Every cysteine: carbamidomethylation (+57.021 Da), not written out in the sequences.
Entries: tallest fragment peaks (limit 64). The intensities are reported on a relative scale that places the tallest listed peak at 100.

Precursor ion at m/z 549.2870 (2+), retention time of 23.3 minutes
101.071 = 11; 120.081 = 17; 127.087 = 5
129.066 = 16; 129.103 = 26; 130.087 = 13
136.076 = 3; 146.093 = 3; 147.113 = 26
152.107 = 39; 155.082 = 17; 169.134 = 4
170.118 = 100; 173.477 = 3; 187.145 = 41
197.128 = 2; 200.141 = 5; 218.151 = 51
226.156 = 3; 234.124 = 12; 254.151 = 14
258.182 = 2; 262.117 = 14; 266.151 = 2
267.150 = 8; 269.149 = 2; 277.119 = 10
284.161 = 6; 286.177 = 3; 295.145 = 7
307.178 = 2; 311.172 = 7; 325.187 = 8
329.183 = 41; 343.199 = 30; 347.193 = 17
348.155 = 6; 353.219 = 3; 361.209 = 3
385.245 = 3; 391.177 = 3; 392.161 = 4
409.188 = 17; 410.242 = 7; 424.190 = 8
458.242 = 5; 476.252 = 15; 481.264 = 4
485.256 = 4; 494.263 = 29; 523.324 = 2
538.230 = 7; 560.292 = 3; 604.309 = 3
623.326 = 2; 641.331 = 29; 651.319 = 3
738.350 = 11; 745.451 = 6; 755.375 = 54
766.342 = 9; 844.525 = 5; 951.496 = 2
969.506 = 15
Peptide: GAK[+86.0368]NFFEAK - 0.90
Theoretical neutral mass: 1096.5553 Da
Mass error: +3.8 ppm
Intensity explained: 62%
Marked peaks:
101.071  a2
120.081  imm(F)
129.066  b2
129.103  y1-H2O
130.087  y1-NH3
147.113  y1
200.141  y2-H2O
218.151  y2
234.124  internal NF-CO
258.182  internal AK[+86.0368]-CO
262.117  internal NF
267.150  internal FF-CO
277.119  internal FE
286.177  internal AK[+86.0368]
295.145  internal FF
325.187  b3-H2O
329.183  y3-H2O
343.199  b3
347.193  y3
348.155  internal FEA
409.188  internal NFF
424.190  internal FFE
476.252  y4-H2O
485.256  y7 2+
494.263  y4
538.230  internal NFFE
604.309  b5
623.326  y5-H2O
641.331  y5
738.350  y6-NH3
755.375  y6
951.496  y7-H2O
969.506  y7

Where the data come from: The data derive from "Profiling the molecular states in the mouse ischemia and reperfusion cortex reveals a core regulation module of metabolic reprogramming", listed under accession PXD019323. Sample origin: Mus musculus. Enzymatic digestion was performed using trypsin. These are HCD spectra acquired on Q Exactive Plus.